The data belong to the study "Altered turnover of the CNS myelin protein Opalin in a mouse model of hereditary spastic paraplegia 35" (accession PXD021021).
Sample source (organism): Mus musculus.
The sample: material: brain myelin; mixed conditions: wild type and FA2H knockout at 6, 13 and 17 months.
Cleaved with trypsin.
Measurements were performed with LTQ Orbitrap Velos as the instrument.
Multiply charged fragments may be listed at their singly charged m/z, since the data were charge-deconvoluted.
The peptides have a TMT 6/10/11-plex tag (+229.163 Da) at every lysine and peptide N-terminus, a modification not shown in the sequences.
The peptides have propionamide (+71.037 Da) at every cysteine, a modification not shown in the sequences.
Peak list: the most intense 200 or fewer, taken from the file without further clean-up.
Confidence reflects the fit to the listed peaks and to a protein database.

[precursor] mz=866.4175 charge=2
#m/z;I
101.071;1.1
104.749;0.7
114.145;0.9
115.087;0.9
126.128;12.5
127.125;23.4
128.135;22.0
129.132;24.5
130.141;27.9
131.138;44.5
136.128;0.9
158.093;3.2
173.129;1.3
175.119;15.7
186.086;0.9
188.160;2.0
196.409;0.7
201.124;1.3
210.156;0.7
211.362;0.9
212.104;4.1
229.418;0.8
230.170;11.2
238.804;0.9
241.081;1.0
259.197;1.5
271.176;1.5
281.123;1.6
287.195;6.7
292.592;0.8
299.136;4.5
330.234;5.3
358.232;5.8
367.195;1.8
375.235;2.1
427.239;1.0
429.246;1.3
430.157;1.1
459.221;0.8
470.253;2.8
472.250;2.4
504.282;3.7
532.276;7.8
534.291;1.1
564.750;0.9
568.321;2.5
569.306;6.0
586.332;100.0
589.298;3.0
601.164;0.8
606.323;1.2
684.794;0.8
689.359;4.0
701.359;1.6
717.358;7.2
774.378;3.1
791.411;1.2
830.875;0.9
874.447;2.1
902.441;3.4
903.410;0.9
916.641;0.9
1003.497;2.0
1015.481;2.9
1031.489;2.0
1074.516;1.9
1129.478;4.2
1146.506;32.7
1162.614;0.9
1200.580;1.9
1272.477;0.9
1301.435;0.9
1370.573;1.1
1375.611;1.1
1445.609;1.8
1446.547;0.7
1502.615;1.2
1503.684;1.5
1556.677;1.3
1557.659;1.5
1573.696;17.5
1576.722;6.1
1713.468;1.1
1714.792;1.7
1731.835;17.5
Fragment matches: y1 = 175.12; y3 = 375.24; y5 = 586.33; y6 = 701.36; y9 = 1015.48; b1 = 287.20; b2 = 358.23; b3 = 532.28; b4 = 589.30; b5 = 717.36; b6 = 774.38; b7 = 902.44; b8 = 1031.49; b9 = 1146.51; y1-NH3 = 158.09; y2-NH3 = 271.18; y4-NH3 = 472.25; y5-H2O = 568.32; y5-NH3 = 569.31; b9-NH3 = 1129.48; a1 = 259.20; a2 = 330.23; a3 = 504.28; a5 = 689.36; a7 = 874.45; prec = 1731.84; SL-CO internal = 173.13; GQ internal = 186.09; SL internal = 201.12; PN internal = 212.10; PNS-H2O internal = 281.12; PNS internal = 299.14; GQED internal = 430.16; Imm-Q = 101.07; cleaved tag = 230.17; tag reporter = 126.13; tag reporter = 127.13; tag reporter = 128.14; tag reporter = 129.13; tag reporter = 130.14; tag reporter = 131.14
Candidates, best first:
  GACGQGQEDPNSLR	very high, 99%
Modifications: only the fixed ones
Calculated mass: 1730.8209 Da
Mass error: -0.3 ppm
Explained intensity: 86%
Bonds covered: 11 of 13
Measured neutral mass: 1730.820 Da
Order not fixed by the main ion series: P10-N11, S12-L13